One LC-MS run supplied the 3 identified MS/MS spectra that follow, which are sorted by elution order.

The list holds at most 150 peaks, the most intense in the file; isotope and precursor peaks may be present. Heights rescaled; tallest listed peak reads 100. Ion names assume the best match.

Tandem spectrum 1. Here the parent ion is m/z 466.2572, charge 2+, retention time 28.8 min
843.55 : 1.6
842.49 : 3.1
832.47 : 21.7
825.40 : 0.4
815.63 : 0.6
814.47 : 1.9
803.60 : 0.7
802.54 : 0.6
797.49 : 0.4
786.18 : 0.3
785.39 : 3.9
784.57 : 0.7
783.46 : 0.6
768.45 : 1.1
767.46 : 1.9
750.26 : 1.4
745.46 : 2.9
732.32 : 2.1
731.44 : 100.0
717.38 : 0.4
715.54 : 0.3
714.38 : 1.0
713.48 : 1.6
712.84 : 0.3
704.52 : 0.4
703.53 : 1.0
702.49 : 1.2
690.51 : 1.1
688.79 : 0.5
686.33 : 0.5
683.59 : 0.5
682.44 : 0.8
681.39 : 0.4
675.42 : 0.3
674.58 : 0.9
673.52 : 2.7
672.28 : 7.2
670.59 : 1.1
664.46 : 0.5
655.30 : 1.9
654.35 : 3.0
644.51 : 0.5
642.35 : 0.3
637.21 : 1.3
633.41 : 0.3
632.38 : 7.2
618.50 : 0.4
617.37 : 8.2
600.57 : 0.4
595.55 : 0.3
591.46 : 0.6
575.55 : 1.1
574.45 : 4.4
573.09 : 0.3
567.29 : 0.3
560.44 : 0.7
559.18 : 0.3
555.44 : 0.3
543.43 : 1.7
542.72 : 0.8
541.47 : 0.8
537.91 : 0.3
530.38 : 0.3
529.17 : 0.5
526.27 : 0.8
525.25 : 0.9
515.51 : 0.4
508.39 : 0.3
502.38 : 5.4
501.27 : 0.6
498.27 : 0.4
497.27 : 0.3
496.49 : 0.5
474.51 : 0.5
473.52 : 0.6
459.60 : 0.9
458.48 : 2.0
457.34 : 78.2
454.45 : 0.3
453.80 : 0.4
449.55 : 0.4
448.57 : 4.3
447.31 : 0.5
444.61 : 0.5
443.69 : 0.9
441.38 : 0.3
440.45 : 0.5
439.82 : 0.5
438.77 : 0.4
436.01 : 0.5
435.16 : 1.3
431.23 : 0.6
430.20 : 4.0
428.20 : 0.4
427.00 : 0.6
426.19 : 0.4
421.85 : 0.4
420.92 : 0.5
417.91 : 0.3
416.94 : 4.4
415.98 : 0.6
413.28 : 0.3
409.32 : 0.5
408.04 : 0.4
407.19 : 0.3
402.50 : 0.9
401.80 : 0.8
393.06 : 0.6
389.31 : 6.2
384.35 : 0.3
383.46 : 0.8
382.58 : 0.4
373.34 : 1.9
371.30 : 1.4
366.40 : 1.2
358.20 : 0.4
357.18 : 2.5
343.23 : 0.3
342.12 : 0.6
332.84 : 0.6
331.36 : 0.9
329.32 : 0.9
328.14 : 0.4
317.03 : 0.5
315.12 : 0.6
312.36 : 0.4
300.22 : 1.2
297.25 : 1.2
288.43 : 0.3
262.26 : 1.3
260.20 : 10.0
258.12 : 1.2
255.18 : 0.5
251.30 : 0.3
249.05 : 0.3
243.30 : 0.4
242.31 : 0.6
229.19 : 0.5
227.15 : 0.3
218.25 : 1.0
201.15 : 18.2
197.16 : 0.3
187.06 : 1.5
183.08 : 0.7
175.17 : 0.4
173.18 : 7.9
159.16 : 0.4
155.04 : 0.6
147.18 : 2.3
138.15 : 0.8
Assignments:
147.18 → y1
260.20 → y2
389.31 → y3
502.38 → y4
617.37 → y5
731.44 → y6
832.47 → y7
416.94 → y7++
201.15 → b2
430.20 → b4
672.28 → b6
785.39 → b7
357.18 → y6-H2O++
654.35 → b6-H2O
173.18 → a2
457.34 → p-H2O++
431.23 → b4 13C
618.50 → y5 13C
732.32 → y6 13C
Call: VTNDIELK
Conf.: 99%
Modifications: none | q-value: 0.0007

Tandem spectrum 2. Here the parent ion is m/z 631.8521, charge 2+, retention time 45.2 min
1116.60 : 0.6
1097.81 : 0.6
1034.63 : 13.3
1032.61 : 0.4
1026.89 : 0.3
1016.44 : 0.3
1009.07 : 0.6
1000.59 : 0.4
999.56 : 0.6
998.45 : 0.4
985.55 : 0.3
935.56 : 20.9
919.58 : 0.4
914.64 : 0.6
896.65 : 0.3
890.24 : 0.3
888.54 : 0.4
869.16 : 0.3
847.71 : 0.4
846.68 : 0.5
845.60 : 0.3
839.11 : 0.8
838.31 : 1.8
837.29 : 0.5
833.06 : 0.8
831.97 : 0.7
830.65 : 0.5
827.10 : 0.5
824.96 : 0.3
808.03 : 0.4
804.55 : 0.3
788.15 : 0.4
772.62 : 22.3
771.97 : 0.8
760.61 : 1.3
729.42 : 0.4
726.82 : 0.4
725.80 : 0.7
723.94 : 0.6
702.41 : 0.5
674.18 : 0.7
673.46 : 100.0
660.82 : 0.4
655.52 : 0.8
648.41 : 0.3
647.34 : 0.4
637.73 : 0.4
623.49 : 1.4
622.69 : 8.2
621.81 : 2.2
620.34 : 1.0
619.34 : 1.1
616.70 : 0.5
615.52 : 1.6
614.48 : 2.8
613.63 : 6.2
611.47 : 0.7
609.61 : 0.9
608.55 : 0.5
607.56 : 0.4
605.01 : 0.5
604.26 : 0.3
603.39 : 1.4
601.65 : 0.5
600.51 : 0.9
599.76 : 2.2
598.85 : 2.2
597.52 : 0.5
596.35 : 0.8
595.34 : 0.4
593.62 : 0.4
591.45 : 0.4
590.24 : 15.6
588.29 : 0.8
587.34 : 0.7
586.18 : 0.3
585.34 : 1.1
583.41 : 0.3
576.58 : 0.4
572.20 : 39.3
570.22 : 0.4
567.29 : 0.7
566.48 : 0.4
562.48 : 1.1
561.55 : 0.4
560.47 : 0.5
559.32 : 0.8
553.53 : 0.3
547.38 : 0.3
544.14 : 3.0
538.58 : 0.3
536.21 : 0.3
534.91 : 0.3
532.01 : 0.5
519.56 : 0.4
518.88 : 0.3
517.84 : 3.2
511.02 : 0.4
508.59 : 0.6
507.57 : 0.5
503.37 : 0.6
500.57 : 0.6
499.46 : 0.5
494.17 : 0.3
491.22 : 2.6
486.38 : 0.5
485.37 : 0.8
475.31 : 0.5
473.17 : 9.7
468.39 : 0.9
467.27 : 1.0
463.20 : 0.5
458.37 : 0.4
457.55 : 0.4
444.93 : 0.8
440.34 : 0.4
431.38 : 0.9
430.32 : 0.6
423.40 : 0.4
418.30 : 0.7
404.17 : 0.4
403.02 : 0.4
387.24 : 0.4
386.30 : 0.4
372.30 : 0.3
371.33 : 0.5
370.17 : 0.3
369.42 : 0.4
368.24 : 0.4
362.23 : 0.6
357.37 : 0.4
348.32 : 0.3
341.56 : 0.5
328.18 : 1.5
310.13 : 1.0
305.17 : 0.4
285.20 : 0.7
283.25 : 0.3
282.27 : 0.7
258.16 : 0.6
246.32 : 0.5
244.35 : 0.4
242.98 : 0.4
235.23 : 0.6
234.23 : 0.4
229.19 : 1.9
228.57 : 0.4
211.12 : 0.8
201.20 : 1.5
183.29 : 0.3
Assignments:
673.46 → y7
772.62 → y8
935.56 → y9
1034.63 → y10
517.84 → y10++
491.22 → b4
590.24 → b5
473.17 → b4-H2O
572.20 → b5-H2O
622.69 → p-H2O++
Call: EVVYVPTGSIAK
Conf.: 90%
Modifications: none | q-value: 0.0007

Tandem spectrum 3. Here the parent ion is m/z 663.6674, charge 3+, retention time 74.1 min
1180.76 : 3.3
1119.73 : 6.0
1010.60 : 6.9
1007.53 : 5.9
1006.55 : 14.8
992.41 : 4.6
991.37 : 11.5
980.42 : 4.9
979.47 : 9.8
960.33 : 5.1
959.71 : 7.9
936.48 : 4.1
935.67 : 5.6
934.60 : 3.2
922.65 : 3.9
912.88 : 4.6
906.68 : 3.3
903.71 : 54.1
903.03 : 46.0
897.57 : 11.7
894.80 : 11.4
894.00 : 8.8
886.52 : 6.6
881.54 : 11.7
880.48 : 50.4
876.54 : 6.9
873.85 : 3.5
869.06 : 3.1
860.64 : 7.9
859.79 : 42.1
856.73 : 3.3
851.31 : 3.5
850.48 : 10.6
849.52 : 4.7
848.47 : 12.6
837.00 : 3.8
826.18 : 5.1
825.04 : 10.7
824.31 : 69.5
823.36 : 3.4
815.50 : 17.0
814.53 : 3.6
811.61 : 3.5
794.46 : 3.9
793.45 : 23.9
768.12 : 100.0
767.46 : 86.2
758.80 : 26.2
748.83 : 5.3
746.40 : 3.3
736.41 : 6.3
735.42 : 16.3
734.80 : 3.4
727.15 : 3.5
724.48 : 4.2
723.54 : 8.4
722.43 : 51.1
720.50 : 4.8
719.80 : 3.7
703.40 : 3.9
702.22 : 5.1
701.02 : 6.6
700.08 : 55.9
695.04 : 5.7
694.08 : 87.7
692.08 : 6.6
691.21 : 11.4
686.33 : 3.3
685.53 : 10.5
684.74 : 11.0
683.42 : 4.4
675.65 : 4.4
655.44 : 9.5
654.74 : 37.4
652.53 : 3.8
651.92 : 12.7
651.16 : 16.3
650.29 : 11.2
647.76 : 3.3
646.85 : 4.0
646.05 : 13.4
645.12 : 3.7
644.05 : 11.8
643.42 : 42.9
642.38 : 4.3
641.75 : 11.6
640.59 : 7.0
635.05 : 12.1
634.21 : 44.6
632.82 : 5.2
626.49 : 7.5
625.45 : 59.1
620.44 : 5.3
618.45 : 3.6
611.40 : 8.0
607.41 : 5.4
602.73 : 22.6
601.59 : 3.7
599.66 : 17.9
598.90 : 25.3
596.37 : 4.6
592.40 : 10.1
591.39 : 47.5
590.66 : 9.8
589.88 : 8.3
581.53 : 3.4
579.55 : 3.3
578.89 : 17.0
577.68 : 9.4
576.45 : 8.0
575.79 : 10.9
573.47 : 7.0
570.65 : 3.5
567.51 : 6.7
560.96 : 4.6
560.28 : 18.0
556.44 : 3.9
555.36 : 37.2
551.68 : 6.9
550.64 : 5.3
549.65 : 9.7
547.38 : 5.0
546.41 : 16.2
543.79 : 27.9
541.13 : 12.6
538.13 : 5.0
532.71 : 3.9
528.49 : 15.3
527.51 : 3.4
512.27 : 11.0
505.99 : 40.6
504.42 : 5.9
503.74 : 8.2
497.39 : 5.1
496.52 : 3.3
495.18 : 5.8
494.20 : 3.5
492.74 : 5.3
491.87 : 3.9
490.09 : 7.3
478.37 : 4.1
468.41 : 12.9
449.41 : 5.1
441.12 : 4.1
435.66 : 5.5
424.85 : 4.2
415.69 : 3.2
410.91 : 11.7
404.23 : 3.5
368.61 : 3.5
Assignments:
591.39 → y5
722.43 → y6
793.45 → y7
880.48 → y8
979.47 → y9
611.40 → y11++
768.12 → y14++
824.31 → y15++
897.57 → b8
1010.60 → b9
505.99 → b9++
555.36 → b10++
598.90 → b11++
634.21 → b12++
700.08 → b13++
625.45 → b12-H2O++
592.40 → y5 13C
723.54 → y6 13C
794.46 → y7 13C
881.54 → y8 13C
980.42 → y9 13C
Call: FGHINAQEIVSAMPEFAK
Conf.: 99%
Modifications: none | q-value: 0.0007

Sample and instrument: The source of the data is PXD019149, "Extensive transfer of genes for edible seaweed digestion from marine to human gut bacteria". Biological source: Bacteroides thetaiotaomicron. Experimental condition: strain: 3731. Enzyme used for proteolysis: trypsin. Data were collected with CID fragmentation on LTQ Orbitrap Classic. Fragments were measured at unit resolution, so match them within 0.5 m/z.